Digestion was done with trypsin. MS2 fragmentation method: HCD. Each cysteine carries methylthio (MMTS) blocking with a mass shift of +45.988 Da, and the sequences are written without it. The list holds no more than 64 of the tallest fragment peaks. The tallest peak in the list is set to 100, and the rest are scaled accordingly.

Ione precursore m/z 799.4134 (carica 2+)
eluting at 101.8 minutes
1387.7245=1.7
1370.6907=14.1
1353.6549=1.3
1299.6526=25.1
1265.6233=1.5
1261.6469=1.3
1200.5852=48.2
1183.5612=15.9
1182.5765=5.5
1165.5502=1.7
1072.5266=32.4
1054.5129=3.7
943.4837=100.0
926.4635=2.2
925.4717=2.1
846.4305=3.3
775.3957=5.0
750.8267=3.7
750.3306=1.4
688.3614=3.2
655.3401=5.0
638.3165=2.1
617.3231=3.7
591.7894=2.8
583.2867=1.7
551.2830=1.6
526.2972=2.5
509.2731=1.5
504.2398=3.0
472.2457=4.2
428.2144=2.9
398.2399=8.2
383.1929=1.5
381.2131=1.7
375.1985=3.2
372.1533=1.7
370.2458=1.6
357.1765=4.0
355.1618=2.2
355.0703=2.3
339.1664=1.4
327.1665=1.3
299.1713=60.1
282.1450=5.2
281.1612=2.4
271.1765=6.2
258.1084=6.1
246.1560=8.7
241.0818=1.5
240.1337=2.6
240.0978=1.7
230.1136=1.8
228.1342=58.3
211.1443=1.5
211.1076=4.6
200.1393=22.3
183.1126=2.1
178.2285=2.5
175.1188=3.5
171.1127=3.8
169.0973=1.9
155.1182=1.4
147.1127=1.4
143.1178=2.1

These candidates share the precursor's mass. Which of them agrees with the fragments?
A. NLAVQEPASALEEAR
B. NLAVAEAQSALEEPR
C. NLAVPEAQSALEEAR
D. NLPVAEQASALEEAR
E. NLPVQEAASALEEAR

A (NLAVQEPASALEEAR).

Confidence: confident, 99%
Assigned peaks: y1 at 175.12 | y2 at 246.16 | y3 at 375.20 | y4 at 504.24 | y5 at 617.32 | y6 at 688.36 | y7 at 775.40 | y8 at 846.43 | y9 at 943.48 | y9(2+) at 472.25 | y10 at 1072.53 | y11 at 1200.59 | y12 at 1299.65 | y13 at 1370.69 | b2 at 228.13 | b3 at 299.17 | b4 at 398.24 | b5 at 526.30 | b6 at 655.34 | y9-18 at 925.47 | y9-17 at 926.46 | y10-18 at 1054.51 | y11-18 at 1182.58 | y11-17 at 1183.56 | y11-18(2+) at 591.79 | y13-17 at 1353.65 | b2-17 at 211.11 | b3-18 at 281.16 | b3-17 at 282.15 | b4-17 at 381.21 | b5-17 at 509.27 | b6-17 at 638.32 | a2 at 200.14 | a3 at 271.18 | a4 at 370.25 | internal-AV-28 at 143.12 | internal-PA at 169.10 | internal-AV at 171.11 | internal-ASA at 230.11 | internal-QE-18 at 240.10 | internal-QE at 258.11 | internal-PASA at 327.17 | internal-VQE-18 at 339.17 | internal-QEP at 355.16 | internal-VQE at 357.18 | internal-AVQE at 428.21